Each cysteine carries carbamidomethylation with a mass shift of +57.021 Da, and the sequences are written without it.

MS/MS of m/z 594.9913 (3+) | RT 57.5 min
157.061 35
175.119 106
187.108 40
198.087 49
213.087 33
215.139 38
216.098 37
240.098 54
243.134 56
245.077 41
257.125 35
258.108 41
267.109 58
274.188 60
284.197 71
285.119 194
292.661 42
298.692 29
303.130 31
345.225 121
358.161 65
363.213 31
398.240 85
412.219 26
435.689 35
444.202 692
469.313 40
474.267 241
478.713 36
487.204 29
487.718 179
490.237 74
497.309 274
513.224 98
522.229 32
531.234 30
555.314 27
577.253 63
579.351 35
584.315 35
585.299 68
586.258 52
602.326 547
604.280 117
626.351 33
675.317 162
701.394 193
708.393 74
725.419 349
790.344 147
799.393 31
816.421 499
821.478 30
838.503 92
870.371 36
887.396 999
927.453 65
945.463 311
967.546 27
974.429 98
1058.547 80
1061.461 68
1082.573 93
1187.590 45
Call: LK[Acetyl]NVVELEDVQEAVR
Confidence: 0.60
Other candidates: [Acetyl]-LKNVVELEDVQEAVR, 0.30
The peaks do not settle the modification site.
From protein: DNA replication licensing factor MCM4 (MCM4, P30665)
Position in protein: 813-827
Observed mass: 1781.952 Da
Annotation for the leading candidate: 175.119 y1; 215.139 internal-EL-CO; 240.098 internal-QE-H2O; 243.134 internal-EL; 245.077 internal-ED; 258.108 internal-QE; 274.188 y2; 284.197 b2; 292.661 y5-H2O(2+); 298.692 b5(2+); 345.225 y3; 358.161 internal-LED; 363.213 b6(2+); 398.240 b3; 469.313 a4; 474.267 y4; 487.204 internal-ELED; 497.309 b4; 579.351 b5-NH3; 584.315 y5-H2O; 585.299 y5-NH3; 602.326 y5; 701.394 y6; 708.393 b6-NH3; 725.419 b6; 799.393 y7-NH3; 816.421 y7; 821.478 b7-NH3; 838.503 b7; 927.453 y8-H2O; 945.463 y8; 967.546 b8; 1058.547 y9; 1082.573 b9; 1187.590 y10

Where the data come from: Organism(s): Saccharomyces cerevisiae. Experimental condition: run type: fraction series; material: purified MCM2-7 double hexamer-Sld3/Sld7 protein complex; treatment: BS3 crosslinking; dose: 5 mM BS3; extract: tryptic peptides, size exclusion enriched crosslinked peptides; fraction: SEC fraction 8. Peptides were produced with trypsin as the protease. Measurements were performed with Orbitrap Fusion Lumos as the instrument.